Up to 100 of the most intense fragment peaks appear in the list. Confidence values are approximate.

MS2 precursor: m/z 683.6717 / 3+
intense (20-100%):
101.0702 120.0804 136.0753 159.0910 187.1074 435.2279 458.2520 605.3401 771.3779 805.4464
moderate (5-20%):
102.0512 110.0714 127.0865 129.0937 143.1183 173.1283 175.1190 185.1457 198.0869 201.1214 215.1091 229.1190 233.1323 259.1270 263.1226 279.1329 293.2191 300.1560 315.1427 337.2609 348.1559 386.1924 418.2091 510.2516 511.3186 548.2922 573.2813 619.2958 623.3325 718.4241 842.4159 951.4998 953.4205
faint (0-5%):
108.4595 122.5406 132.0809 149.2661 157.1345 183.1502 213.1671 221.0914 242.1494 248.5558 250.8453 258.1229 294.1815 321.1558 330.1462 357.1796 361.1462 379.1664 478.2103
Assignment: M(ox)ISLSEEFYQSLGLPYR (99%)
Modified residues: oxidation on M1
Molecular formula: C93H141N21O29S
Calculated monoisotopic mass: 2047.9925 Da
Matched intensity: 54%
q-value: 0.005
Marked peaks:
- 175.12: y1
- 435.23: y3
- 605.34: y5
- 718.42: y6
- 805.45: y7
- 951.50: y16++
- 348.16: b3
- 953.42: b8
- 321.16: y2-NH3
- 418.21: y3-NH3
- 458.25: y8-H2O++
- 842.42: y14-H2O++
- 330.15: b3-H2O
- 233.13: a2
- 173.13: internal IS-CO
- 201.12: internal IS
- 101.07: immonium Q
- 120.08: immonium F
- 136.08: immonium Y

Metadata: Proteins were subjected to digestion with trypsin.